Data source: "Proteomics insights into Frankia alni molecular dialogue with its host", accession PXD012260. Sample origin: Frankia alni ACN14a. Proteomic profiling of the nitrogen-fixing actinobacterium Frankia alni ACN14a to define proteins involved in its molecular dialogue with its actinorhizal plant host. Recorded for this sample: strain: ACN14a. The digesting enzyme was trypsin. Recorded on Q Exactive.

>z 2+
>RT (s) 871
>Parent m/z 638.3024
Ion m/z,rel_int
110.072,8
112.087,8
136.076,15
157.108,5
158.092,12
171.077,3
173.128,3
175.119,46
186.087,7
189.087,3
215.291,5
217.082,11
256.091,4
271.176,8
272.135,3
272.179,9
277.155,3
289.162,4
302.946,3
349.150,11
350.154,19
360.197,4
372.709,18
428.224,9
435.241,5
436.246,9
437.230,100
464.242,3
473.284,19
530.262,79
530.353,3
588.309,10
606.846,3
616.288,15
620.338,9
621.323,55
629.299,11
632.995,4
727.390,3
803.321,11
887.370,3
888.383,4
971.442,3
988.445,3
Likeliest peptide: TDADERDLAGGR [99%]
Modifications: none | Chemical formula: C49H82N18O22 | Error: +4.0 ppm | Matched intensity: 63% | From protein: Methyltransferase (FRAAL2957, Q0RLK3) | Protein positions: 2-13
Labelled peaks:
imm R-NH3	112.087
y1-H2O	157.108
y1-NH3	158.092
y1	175.119
AGG internal	186.087
a2	189.087
b2	217.082
y3-NH3	272.135
y3	289.162
y4	360.197
y7++	372.709
y8-H2O++	428.224
y8++	437.230
y5	473.284
y10++	530.262
y6	588.309
precursor-H2O++	629.299
y7-NH3	727.390
b7	803.321